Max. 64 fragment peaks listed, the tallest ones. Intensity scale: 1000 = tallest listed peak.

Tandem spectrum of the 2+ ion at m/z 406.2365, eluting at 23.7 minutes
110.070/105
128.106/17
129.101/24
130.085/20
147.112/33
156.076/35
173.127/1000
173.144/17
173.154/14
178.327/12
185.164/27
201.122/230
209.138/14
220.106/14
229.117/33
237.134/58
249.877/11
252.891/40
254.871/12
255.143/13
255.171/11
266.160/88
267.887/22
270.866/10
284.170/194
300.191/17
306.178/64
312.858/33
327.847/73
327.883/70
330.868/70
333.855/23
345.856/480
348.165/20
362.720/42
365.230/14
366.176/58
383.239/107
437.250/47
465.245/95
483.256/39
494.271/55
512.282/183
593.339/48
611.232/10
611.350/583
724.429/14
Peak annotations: 147.11 y1 +K | 284.17 y2 +H | 383.24 y3 +V | 512.28 y4 +E | 611.35 y5 +V | 306.18 y5^2 | 724.43 y6 +L | 362.72 y6^2 | 201.12 b2 +SL | 300.19 b3 +V | 129.10 y1-H2O | 130.09 y1-NH3 | 266.16 y2-H2O | 365.23 y3-H2O | 494.27 y4-H2O | 593.34 y5-H2O | 173.13 a2 | 209.14 int. VH-CO | 229.12 int. VE | 237.13 int. VH | 348.17 int. EVH-H2O | 366.18 int. EVH | 465.25 int. VEVH | 110.07 Imm-H
Match: SLVEVHK - very strong
Modifications: none | Molecular formula: C36H62N10O11 | Theoretical neutral mass: 810.4600 Da | Precursor mass error: -1.9 ppm | Share of listed intensity explained: 74% | Cleavages seen: 6 of 6 | Neutral mass: 810.458 Da

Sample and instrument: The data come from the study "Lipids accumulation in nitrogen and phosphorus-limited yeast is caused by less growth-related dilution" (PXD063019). The study covers Yarrowia lipolytica and Rhodotorula toruloides. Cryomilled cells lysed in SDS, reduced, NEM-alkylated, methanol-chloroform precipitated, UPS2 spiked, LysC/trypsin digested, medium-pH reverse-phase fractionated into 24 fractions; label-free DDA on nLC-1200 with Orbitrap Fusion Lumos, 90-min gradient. Sample conditions: strain: IFO0880; material: cells; method: label-free data-dependent acquisition, Orbitrap Fusion Lumos. Peptides were produced with trypsin as the protease. These are HCD spectra.